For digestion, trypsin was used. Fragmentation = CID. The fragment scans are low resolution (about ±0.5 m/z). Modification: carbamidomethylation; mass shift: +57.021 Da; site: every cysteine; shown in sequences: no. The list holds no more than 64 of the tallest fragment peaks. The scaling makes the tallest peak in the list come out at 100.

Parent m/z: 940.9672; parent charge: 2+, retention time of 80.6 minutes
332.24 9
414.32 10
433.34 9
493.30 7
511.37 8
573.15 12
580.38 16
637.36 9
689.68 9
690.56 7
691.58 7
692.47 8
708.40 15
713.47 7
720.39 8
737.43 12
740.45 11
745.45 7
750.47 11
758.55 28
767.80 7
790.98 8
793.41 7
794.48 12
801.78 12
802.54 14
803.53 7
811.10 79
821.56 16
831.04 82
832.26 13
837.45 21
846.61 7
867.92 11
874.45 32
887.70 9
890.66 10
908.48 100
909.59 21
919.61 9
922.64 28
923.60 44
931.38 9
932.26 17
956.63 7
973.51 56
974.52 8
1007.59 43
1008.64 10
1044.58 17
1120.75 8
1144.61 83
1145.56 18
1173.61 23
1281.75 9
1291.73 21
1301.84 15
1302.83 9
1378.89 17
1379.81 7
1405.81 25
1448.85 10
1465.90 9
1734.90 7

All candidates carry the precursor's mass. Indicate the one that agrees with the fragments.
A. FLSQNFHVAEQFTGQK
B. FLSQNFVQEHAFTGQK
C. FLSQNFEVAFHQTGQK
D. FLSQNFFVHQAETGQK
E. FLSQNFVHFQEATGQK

Chosen: A (FLSQNFHVAEQFTGQK). Number of matched b and y ions: 23 for A, 15 for B, 13 for C, 14 for D and 17 for E.

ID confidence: confident, 99%
Assigned peaks:
332.24  y(3)
433.34  y(4)
580.38  y(5)
637.36  y(11)-H2O 2+
708.40  y(6)
720.39  b(6)-NH3
737.43  b(6)
758.55  y(13)-H2O 2+
811.10  y(14) 2+
837.45  y(7)
846.61  a(7)
867.92  b(15) 2+ or y(15) 2+
874.45  b(7)
908.48  y(8)
909.59  y(8) isotope
932.26  p-H2O 2+
956.63  b(8)-NH3
973.51  b(8)
974.52  b(8) isotope
1007.59  y(9)
1008.64  y(9) isotope
1044.58  b(9)
1144.61  y(10)
1145.56  y(10) isotope
1173.61  b(10)
1291.73  y(11)
1405.81  y(12)
1448.85  b(12)
1734.90  b(15)